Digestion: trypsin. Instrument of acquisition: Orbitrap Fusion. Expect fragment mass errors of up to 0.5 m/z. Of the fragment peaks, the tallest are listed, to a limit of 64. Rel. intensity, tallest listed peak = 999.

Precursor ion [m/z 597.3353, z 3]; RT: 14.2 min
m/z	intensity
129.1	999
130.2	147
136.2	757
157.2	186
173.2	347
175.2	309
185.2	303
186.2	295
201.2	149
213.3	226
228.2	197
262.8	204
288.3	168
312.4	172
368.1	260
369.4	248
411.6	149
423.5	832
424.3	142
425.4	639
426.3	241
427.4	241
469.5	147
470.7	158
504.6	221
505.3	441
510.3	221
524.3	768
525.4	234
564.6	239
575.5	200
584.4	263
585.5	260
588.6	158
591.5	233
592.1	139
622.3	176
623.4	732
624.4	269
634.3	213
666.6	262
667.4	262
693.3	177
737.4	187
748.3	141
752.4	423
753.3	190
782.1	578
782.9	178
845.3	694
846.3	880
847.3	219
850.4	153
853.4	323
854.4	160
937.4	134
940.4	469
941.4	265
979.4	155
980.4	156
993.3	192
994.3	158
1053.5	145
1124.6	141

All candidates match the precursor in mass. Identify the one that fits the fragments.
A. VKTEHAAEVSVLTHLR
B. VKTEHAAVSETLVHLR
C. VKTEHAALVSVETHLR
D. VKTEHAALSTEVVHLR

The answer is D.

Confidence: near certain, 99%
Annotation:
ion	m/z
y1-H2O	157.2
y1	175.2
y3(2+)	213.3
b2	228.2
y4(2+)	262.8
y2	288.3
y5(2+)	312.4
b7(2+)	369.4
y3	425.4
y3 M+1	426.3
b9(2+)	469.5
y8(2+)	470.7
y4	524.3
y4 M+1	525.4
y15(3+)	564.6
b11-H2O(2+)	575.5
b11(2+)	584.4
precursor-H2O(3+)	591.5
y5	623.4
y5 M+1	624.4
b12(2+)	634.3
b7	737.4
y6	752.4
y6 M+1	753.3
y14(2+)	782.1
y15(2+)	846.3
b8	850.4
y7	853.4
y7 M+1	854.4
b9	937.4
y8	940.4
y8 M+1	941.4
y9	1053.5
y10	1124.6